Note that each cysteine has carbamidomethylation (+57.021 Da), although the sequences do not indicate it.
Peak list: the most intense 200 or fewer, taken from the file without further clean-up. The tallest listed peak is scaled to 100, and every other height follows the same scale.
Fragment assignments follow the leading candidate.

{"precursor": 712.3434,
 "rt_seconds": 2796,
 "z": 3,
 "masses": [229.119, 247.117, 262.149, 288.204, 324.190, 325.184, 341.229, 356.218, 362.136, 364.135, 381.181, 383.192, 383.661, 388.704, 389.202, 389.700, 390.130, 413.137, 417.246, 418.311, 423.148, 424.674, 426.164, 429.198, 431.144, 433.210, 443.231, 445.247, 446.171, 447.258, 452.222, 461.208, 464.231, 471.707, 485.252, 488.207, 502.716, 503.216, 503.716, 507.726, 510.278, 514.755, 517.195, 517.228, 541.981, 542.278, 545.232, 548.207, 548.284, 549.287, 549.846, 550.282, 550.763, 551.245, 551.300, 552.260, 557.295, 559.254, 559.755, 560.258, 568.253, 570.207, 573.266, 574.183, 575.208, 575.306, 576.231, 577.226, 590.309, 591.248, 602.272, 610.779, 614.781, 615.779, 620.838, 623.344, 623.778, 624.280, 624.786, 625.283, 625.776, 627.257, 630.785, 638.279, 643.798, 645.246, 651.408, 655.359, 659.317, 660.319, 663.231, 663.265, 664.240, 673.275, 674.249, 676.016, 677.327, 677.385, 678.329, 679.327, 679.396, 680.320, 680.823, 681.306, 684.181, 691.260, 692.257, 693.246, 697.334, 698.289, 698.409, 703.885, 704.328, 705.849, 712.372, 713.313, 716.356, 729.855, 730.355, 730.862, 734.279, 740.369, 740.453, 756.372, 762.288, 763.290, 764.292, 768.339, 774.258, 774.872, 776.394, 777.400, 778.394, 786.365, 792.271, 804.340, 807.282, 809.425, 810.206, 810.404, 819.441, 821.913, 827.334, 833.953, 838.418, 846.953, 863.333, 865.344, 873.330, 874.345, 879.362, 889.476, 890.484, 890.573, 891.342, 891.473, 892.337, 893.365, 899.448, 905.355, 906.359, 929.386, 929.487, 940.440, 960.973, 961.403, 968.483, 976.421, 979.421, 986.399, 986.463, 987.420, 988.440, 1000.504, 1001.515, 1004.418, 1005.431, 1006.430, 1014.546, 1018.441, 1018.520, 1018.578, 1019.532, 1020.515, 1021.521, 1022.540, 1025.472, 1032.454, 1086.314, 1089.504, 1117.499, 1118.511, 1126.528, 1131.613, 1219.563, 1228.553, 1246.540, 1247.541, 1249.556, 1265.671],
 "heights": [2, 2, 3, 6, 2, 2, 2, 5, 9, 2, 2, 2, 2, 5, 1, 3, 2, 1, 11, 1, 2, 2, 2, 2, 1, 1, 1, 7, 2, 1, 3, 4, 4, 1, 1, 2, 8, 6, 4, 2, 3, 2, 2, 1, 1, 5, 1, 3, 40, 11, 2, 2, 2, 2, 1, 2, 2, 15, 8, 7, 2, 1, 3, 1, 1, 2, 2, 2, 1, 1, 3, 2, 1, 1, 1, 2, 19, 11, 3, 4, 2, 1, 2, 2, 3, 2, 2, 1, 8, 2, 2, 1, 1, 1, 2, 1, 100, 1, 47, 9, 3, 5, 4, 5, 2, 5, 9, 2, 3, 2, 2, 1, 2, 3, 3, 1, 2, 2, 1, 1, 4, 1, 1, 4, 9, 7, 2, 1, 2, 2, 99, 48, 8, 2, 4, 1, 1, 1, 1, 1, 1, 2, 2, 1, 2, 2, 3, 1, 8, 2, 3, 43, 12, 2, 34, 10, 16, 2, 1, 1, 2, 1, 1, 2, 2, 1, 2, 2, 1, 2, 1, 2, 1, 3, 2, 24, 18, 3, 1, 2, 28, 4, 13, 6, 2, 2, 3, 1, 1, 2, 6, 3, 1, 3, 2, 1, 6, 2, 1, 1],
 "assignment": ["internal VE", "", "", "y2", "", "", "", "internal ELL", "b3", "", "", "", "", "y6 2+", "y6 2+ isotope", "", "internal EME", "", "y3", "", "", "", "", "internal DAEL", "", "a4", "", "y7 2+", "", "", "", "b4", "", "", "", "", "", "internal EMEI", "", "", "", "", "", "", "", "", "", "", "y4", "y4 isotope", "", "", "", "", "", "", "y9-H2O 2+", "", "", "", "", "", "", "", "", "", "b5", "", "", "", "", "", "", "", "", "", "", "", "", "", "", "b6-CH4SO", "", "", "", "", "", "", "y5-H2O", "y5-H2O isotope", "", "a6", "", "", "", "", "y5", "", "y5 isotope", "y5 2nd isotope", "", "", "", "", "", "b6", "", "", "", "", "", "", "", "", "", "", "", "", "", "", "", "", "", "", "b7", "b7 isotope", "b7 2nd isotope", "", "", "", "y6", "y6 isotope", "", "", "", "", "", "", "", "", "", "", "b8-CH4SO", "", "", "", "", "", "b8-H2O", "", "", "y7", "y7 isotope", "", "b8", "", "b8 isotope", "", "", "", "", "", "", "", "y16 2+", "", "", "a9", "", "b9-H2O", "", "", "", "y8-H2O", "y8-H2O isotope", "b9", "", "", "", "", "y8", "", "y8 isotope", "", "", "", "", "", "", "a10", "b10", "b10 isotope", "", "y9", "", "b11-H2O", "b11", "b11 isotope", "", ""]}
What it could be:
  VDM[Oxidation]VDDAELLELVEMEIR (confidence 0.99)
PTMs: oxidation on M3
Calculated monoisotopic mass: 2134.0174 Da
Share of listed intensity explained: 63%
Order not shown by the fragments: V1-D2, I17-R18

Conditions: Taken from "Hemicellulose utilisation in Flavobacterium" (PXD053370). Sampled organism(s): Flavobacterium sp. F52. Experimental condition: material: whole cells; medium: minimal A medium with glucose. Enzymatic digestion was performed using trypsin. Acquisition instrument: Orbitrap Fusion.